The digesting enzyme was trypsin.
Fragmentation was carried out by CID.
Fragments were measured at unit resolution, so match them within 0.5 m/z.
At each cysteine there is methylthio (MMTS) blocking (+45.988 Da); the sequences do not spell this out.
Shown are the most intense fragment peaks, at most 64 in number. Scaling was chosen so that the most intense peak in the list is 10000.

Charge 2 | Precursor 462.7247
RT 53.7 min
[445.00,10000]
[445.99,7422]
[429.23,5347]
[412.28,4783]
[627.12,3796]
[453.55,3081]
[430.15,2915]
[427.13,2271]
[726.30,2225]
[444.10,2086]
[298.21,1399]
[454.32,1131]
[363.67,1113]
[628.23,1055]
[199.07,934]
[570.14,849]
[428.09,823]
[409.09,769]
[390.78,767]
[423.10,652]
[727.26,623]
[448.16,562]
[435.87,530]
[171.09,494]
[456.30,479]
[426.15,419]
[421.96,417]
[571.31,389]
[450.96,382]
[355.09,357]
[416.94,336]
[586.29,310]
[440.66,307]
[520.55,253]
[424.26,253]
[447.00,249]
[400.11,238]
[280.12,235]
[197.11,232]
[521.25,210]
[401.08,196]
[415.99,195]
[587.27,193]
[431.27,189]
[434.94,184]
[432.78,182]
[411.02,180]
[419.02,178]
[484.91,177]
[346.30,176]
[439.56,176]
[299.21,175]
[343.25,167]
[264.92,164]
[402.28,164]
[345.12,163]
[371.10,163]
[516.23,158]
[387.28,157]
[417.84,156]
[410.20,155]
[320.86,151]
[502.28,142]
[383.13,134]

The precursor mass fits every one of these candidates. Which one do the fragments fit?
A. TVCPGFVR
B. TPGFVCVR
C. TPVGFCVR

Answer: C

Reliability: 98%
Assignments:
y7++	412.28
y5	627.12
parent-H2O++	453.55
y6	726.30
b3	298.21
y6++	363.67
y5 isotope	628.23
b2	199.07
y4	570.14
y3	423.10
y6 isotope	727.26
a2	171.09
y4 isotope	571.31
b4	355.09
y3 isotope	424.26
b3-H2O	280.12